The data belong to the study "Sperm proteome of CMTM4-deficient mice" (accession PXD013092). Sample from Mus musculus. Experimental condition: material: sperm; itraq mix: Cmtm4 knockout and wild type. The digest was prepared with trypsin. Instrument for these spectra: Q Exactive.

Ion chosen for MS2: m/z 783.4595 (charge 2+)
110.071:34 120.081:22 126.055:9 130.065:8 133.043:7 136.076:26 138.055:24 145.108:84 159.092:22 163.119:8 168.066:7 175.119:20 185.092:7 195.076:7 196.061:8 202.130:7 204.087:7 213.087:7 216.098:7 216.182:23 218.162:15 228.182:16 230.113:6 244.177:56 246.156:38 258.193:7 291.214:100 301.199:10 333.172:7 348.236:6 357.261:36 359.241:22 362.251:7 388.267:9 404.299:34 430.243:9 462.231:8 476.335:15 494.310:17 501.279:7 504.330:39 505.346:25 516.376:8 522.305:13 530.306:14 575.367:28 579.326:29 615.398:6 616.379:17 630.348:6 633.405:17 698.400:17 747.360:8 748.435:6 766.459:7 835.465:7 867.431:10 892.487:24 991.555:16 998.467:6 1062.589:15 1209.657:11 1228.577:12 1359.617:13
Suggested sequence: [iTRAQ4plex]-VIFAVGSDQTLK[iTRAQ4plex]
Confidence in the match: 0.99
Competing matches: -
Molecular formula: C66[13C]6H120N16[15N]2O20
Monoisotopic mass: 1564.9068 Da
Precursor mass error: -1.5 ppm
Intensity explained: 52%
Bond coverage: 11 of 11
Protein's organism: Mus musculus
Measured neutral mass: 1564.904 Da
Explained peaks: immonium F (120.08), tag ion (145.11), a1 (216.18), int. QT (230.11), b1 (244.18), y1 (291.21), b2 (357.26), y2 (404.30), a3 (476.34), b3 (504.33), y3 (505.35), b4 (575.37), y4-H2O (615.40), y4-NH3 (616.38), y4 (633.41), y5 (748.44), y6 (835.47), y7 (892.49), y8 (991.56), y9 (1062.59), y10 (1209.66)